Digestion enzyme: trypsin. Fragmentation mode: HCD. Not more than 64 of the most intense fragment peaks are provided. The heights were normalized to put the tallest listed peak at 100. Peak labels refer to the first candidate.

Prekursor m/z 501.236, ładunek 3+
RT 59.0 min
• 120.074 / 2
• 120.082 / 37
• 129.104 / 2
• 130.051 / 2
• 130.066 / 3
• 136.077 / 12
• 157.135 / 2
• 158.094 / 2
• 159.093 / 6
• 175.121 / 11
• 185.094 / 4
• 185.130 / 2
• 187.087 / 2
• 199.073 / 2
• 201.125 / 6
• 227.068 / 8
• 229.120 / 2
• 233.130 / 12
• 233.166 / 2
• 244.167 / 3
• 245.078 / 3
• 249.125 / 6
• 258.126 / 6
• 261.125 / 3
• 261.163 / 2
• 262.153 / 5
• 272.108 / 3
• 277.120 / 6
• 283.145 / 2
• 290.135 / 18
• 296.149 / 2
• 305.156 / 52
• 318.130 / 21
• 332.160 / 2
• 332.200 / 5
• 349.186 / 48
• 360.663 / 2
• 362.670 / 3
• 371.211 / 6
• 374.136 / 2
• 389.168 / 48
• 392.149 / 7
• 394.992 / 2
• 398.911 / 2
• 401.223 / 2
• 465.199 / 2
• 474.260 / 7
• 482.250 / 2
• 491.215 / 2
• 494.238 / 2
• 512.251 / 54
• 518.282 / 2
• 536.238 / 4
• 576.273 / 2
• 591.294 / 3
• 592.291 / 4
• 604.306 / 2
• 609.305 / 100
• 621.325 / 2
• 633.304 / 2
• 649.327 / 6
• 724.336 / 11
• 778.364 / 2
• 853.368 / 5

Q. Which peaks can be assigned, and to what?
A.
| m/z | ion |
|---|---|
| 120.082 | immonium F |
| 136.077 | immonium Y |
| 157.135 | int AL-CO |
| 158.094 | y1-NH3+ |
| 159.093 | immonium W |
| 175.121 | y1+ |
| 185.130 | int AL |
| 227.068 | int ED-H2O |
| 233.130 | int PY-CO |
| 233.166 | int LF-CO |
| 245.078 | int ED |
| 249.125 | int FE-CO |
| 258.126 | int WA |
| 261.125 | int PY |
| 261.163 | int LF |
| 262.153 | y2+ |
| 277.120 | int FE |
| 290.135 | a2+ |
| 296.149 | y5-H2O++ |
| 305.156 | y5++ |
| 318.130 | b2+ |
| 332.160 | y3-NH3+ |
| 332.200 | int ALF |
| 349.186 | y3+ |
| 362.670 | y6++ |
| 371.211 | int WAL |
| 374.136 | int FED-H2O |
| 389.168 | b3+ |
| 392.149 | int FED |
| 494.238 | y4-H2O+ |
| 512.251 | y4+ |
| 518.282 | int WALF |
| 591.294 | y5-H2O+ |
| 609.305 | y5+ |
| 621.325 | a5+ |
| 649.327 | b5+ |
| 724.336 | y6+ |
| 778.364 | b6+ |

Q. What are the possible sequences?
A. MWALFEDPYSSR
Reliability: 0.99

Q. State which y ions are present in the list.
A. y1, y2, y3, y4, y5 and y6.